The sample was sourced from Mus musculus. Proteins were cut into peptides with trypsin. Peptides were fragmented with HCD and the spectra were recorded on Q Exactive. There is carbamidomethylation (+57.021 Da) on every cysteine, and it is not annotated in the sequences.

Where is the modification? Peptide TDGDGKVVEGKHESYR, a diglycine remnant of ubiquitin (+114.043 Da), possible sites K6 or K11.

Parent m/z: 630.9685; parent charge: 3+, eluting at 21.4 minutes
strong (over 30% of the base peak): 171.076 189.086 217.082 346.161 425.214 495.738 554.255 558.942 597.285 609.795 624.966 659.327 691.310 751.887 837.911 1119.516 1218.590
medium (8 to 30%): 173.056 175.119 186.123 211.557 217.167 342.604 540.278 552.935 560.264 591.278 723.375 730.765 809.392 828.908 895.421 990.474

Placement on K11 fits y9++ at 609.795, y10++ at 659.327 and y9 at 1218.590; placement on K6 does not. The site is K11: TDGDGKVVEGK[+114.0429]HESYR.

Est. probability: 0.99
Matched peaks:
int(DG): 173.056
y1: 175.119
int(GK): 186.123
a2: 189.086
b2: 217.082
y5++: 346.161
y3: 425.214
y7++: 495.738
y4: 554.255
y14+++: 558.942
y8++: 560.264
y15+++: 597.285
y9++: 609.795
p-H2O+++: 624.966
y10++: 659.327
y5: 691.310
y11++: 723.375
y12++: 751.887
y13++: 809.392
y14-H2O++: 828.908
y14++: 837.911
y15++: 895.421
y7: 990.474
y8: 1119.516
y9: 1218.590